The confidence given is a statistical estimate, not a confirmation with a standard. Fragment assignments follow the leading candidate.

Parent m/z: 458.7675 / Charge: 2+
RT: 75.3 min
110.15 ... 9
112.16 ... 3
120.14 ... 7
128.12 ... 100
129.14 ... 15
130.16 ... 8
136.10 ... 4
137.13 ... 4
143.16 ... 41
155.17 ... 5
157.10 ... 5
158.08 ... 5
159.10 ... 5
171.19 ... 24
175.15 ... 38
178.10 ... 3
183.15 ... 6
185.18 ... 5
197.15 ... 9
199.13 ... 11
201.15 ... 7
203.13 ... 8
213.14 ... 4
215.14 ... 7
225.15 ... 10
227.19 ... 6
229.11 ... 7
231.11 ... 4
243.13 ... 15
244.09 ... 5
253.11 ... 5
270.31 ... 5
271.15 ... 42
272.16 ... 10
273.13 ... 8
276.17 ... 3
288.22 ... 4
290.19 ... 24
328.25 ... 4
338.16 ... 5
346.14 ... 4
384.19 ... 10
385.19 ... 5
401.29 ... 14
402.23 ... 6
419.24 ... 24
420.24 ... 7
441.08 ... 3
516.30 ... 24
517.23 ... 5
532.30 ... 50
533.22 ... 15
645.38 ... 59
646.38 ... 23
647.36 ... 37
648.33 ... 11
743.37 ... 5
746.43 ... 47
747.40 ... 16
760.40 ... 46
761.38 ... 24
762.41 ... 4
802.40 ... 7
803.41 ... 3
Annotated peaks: 175.15 (y1+), 288.22 (y2+), 401.29 (y3+), 532.30 (y4+), 645.38 (y5+), 201.15 (b2+), 272.16 (b3+), 516.30 (b5+), 157.10 (y1-H2O+), 158.08 (y1-NH3+), 271.15 (y2-NH3+), 384.19 (y3-NH3+), 183.15 (b2-H2O+), 517.23 (b5+ 13C), 533.22 (y4+ 13C), 646.38 (y5+ 13C)
Assignment: LSALMIP(+15.99)R, uncertain, 60%; or LSALM(+15.99)IPR, outside chance, 35%
Positional isomers that this scan does not fully resolve.
Taxon: Mus musculus | Observed mass: 915.520 Da

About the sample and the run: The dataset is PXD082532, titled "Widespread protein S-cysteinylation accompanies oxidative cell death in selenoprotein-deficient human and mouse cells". Species in the dataset: Homo sapiens and Mus musculus. The peptides come from proteins digested with trypsin. Fragmentation: HCD; instrument: Orbitrap Fusion Lumos. Low-resolution MS/MS; allow 0.5 m/z on fragment masses.